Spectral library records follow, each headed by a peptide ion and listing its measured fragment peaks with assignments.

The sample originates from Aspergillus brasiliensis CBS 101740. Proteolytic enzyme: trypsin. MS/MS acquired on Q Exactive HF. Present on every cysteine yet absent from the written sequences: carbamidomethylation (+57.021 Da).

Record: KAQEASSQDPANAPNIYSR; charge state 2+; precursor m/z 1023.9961
pic 175.119 / 6 y1+; pic 200.103 / 2 internal-AQ;
pic 200.139 / 3 b2+; pic 212.139 / 3;
pic 258.109 / 4 internal-QE; pic 262.151 / 6 y2+;
pic 302.584 / 3; pic 310.187 / 3 b3-H2O+;
pic 311.135 / 2 internal-AQE-H2O; pic 311.172 / 2 b3-NH3+;
pic 312.120 / 2; pic 328.198 / 6 b3+;
pic 329.145 / 5 internal-AQE; pic 394.209 / 2;
pic 425.214 / 14 y3+; pic 439.231 / 4 b4-H2O+;
pic 440.216 / 2 b4-NH3+; pic 457.241 / 3 b4+;
pic 500.280 / 2 a5+; pic 510.267 / 4 b5-H2O+;
pic 528.276 / 9 b5+; pic 538.300 / 3 y4+;
pic 597.296 / 3 b6-H2O+; pic 615.310 / 4 b6+;
pic 652.344 / 2 y5+; pic 702.337 / 2 b7+;
pic 728.286 / 2; pic 749.394 / 34 y6+;
pic 812.379 / 2 b8-H2O+; pic 820.424 / 15 y7+;
pic 830.397 / 7 b8+; pic 915.414 / 2 y17-H2O++;
pic 927.419 / 4 b9-H2O+; pic 928.400 / 4 b9-NH3+;
pic 934.485 / 8 y8+; pic 935.472 / 2;
pic 945.215 / 3; pic 945.425 / 46 b9+;
pic 1005.502 / 4 y9+; pic 1006.489 / 3;
pic 1006.974 / 3; pic 1014.991 / 7 precursor-H2O++;
pic 1015.486 / 18 precursor-NH3++; pic 1084.537 / 2 y10-H2O+;
pic 1085.538 / 6 y10-NH3+; pic 1102.562 / 100 y10+;
pic 1113.516 / 2 b11+; pic 1199.600 / 2;
pic 1200.583 / 2; pic 1217.585 / 16 y11+;
pic 1227.551 / 3 b12+; pic 1228.563 / 3 b12+ isotope;
pic 1281.570 / 3 b13-NH3+; pic 1298.589 / 8 b13+;
pic 1328.611 / 2 y12-NH3+; pic 1345.648 / 6 y12+;
pic 1432.688 / 10 y13+; pic 1434.652 / 2;
pic 1502.678 / 2 y14-NH3+; pic 1519.715 / 18 y14+;
pic 1590.759 / 10 y15+; pic 1719.790 / 7 y16+;
pic 1918.924 / 3; pic 1919.883 / 2
Match probability: 0.99

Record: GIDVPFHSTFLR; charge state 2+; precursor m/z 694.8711
pic 110.072 / 10 H immonium; pic 120.081 / 21 F immonium;
pic 127.662 / 8; pic 129.102 / 17;
pic 136.075 / 15; pic 143.118 / 25 a2+;
pic 171.112 / 28 b2+; pic 175.119 / 28 y1+;
pic 187.108 / 15; pic 199.180 / 24;
pic 221.638 / 8; pic 227.175 / 18;
pic 286.138 / 65 b3+; pic 302.617 / 20;
pic 380.708 / 12 y6++; pic 451.761 / 16;
pic 502.771 / 24 y8++; pic 522.311 / 8;
pic 623.349 / 16 y5+; pic 643.095 / 8;
pic 669.856 / 9; pic 690.867 / 11;
pic 691.352 / 8; pic 760.406 / 14 y6+;
pic 849.410 / 18; pic 978.472 / 10;
pic 987.494 / 11 y8-NH3+; pic 1004.528 / 100 y8+;
pic 1049.490 / 13; pic 1162.582 / 9
Match probability: 0.99

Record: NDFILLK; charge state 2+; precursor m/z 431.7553
pic 62.523 / 5; pic 69.634 / 6;
pic 70.029 / 8; pic 72.081 / 7;
pic 75.000 / 6; pic 84.081 / 17 K-NH3 immonium;
pic 86.091 / 7; pic 86.097 / 58 L/I immonium;
pic 86.255 / 6; pic 87.044 / 7;
pic 87.055 / 30 a1+; pic 88.040 / 18 D immonium;
pic 89.060 / 83; pic 91.057 / 16;
pic 96.104 / 6; pic 98.984 / 100;
pic 120.080 / 36 F immonium; pic 129.102 / 27 y1-H2O+;
pic 130.086 / 20 y1-NH3+; pic 131.070 / 6;
pic 133.086 / 95; pic 139.652 / 6;
pic 147.113 / 52 y1+; pic 177.112 / 29;
pic 184.071 / 11; pic 185.055 / 12;
pic 202.081 / 19 a2+; pic 208.953 / 37;
pic 210.950 / 15; pic 221.136 / 7;
pic 227.043 / 5; pic 227.174 / 11;
pic 230.076 / 15 b2+; pic 235.106 / 9;
pic 260.197 / 31 y2+; pic 273.086 / 8;
pic 301.081 / 6; pic 343.093 / 8;
pic 344.976 / 10; pic 359.030 / 8;
pic 360.027 / 9; pic 361.025 / 33;
pic 371.104 / 5; pic 373.279 / 33 y3+;
pic 374.241 / 11 internal-FIL; pic 377.142 / 8 b3+;
pic 413.252 / 5; pic 414.725 / 12;
pic 415.250 / 14; pic 486.363 / 27 y4+;
pic 605.199 / 6; pic 633.430 / 12 y5+;
pic 809.253 / 6
Match probability: 0.98

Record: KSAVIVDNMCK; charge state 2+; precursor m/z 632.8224
pic 94.134 / 26; pic 103.885 / 25;
pic 107.737 / 42; pic 112.179 / 24;
pic 121.624 / 27; pic 129.102 / 100 y1-H2O+;
pic 147.112 / 48 y1+; pic 175.118 / 30;
pic 204.133 / 39; pic 302.600 / 83;
pic 307.146 / 25 y2+; pic 339.202 / 27;
pic 498.527 / 35; pic 552.221 / 38 y4+;
pic 766.323 / 47 y6+; pic 1049.501 / 35 y9+
Match probability: 0.99